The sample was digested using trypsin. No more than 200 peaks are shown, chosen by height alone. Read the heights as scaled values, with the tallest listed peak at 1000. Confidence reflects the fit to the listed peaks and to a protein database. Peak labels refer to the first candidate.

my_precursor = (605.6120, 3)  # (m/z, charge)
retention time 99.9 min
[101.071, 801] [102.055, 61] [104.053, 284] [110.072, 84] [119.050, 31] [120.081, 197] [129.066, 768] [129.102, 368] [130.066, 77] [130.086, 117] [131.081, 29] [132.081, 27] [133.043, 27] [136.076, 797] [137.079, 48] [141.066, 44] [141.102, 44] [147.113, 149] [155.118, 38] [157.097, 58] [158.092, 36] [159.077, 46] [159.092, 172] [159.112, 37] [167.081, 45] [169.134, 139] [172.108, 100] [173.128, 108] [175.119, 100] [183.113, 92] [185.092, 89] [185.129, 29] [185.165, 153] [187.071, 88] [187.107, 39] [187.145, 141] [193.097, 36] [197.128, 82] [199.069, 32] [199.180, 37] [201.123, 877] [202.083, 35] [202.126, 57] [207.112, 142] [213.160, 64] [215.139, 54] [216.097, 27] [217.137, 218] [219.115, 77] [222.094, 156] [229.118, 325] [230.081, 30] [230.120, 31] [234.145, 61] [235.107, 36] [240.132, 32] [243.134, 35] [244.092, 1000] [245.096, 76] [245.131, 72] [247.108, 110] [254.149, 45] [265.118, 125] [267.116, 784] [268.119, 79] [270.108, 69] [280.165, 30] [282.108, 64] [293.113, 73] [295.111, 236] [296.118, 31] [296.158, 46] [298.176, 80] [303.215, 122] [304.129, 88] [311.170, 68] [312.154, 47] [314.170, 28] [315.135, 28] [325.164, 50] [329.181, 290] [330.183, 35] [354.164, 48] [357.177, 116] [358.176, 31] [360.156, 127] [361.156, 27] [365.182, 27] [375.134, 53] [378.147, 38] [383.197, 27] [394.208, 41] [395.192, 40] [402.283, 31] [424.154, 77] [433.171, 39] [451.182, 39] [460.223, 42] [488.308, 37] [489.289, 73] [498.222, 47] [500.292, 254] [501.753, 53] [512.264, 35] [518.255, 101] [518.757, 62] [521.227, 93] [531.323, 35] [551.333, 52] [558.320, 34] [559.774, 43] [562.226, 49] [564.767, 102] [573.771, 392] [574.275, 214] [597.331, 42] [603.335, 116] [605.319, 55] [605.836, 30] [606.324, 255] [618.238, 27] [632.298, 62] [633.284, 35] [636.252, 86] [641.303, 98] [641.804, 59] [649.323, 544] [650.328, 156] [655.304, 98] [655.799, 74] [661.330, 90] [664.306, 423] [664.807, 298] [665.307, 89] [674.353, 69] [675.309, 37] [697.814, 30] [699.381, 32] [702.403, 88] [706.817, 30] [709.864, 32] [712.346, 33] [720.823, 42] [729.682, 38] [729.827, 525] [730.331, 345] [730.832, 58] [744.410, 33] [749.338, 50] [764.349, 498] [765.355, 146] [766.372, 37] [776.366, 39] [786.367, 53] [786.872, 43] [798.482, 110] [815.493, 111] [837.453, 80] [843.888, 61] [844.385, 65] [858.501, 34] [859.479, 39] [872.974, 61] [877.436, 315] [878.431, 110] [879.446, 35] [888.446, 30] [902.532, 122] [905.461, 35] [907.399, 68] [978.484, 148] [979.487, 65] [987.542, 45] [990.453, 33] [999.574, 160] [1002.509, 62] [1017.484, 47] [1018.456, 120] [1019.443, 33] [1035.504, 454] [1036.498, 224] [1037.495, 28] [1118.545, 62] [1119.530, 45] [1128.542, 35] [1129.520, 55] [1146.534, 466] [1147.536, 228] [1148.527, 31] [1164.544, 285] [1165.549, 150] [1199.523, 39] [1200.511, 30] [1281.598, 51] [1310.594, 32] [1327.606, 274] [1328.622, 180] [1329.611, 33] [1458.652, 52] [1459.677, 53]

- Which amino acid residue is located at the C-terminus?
  Lysine (K).

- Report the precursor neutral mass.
  1813.814 Da, from (m/z − 1.00728) × 3.

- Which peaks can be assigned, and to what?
    101.071 a2
  104.053 Imm-M
  129.066 b2
  129.102 y1-H2O
  130.086 y1-NH3
  131.081 int GT-CO
  133.043 Imm-C(cam)
  136.076 Imm-Y
  137.079 Imm-Y M+1
  141.066 int GT-H2O
  147.113 y1
  159.077 int GT
  159.092 Imm-W
  187.071 int AD
  187.145 int TL-CO
  197.128 int TL-H2O
  201.123 int DI-CO
  202.126 int DI-CO M+1
  215.139 int TL
  216.097 a3
  217.137 int IM-CO
  229.118 int DI
  230.120 int DI M+1
  244.092 b3
  245.096 b3 M+1
  245.131 int IM
  265.118 int YT[Formyl]-CO
  267.116 int MY-CO
  268.119 int MY-CO M+1
  293.113 int YT[Formyl]
  295.111 int MY
  303.215 y2
  325.164 y4++
  329.181 a4
  330.183 a4 M+1
  357.177 b4
  360.156 int DIM
  424.154 int MYT[Formyl]
  451.182 int YT[Formyl]GT
  489.289 y3
  518.255 y8++
  518.757 y8++ M+1
  573.771 y9-H2O++
  574.275 y9-H2O++ M+1
  632.298 y4-NH3
  649.323 y4
  650.328 y4 M+1
  655.304 y10-H2O++
  664.306 y10++
  664.807 y10++ M+1
  665.307 y10++ M+2
  720.823 y11-H2O++
  729.827 y11++
  730.331 y11++ M+1
  730.832 y11++ M+2
  764.349 y5
  765.355 y5 M+1
  786.367 y12++
  786.872 y12++ M+1
  843.888 y13++
  844.385 y13++ M+1
  877.436 y6
  978.484 y7
  979.487 y7 M+1
  1017.484 y8-H2O
  1035.504 y8
  1146.534 y9-H2O
  1147.536 y9-H2O M+1
  1164.544 y9
  1165.549 y9 M+1
  1310.594 y10-NH3
  1327.606 y10
  1458.652 y11

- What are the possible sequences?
  GADIMYT[Formyl]GTLDC[Carbamidomethyl]WRK
Confidence in the match: 90%